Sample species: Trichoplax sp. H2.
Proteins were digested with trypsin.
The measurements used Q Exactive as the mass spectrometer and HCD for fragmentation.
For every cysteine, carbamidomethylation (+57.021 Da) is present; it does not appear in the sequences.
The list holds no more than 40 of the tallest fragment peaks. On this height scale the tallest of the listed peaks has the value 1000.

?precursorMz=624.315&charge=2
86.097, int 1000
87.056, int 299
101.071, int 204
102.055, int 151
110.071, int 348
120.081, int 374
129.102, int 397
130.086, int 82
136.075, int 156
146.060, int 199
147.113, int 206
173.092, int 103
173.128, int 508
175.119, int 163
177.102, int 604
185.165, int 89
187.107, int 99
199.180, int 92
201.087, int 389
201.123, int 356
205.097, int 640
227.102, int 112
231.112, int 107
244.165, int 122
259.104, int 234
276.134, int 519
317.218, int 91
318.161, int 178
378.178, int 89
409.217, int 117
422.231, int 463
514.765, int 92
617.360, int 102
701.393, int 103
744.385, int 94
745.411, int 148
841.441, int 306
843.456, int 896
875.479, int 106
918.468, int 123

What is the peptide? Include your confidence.
GFAEPEVNSGLK - secure, 99%

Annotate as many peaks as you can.
86.097: imm(L/I) | 843.456: y(8) | 205.097: b(2) | 177.102: a(2) | 276.134: b(3) | 422.231: y(8)(2+) | 129.102: y(1)-H2O | 201.087: internal-AE | 120.081: imm(F) | 87.056: imm(N) | 259.104: internal-NSG | 147.113: y(1) | 102.055: imm(E) | 227.102: internal-EP | 173.092: internal-AE-CO | 617.360: y(6) | 317.218: y(3) | 130.086: y(1)-NH3

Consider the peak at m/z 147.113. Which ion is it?
Ion y(1) is the peak at m/z 147.113: the last residue (K), charge 1+.

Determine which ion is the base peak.
The annotation at m/z 86.097 is imm(L/I), which stands for the immonium ion of leucine or isoleucine.

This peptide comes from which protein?
MRH domain-containing protein (TRIADDRAFT_55496, B3RV19, Trichoplax adhaerens), residues 362 to 373.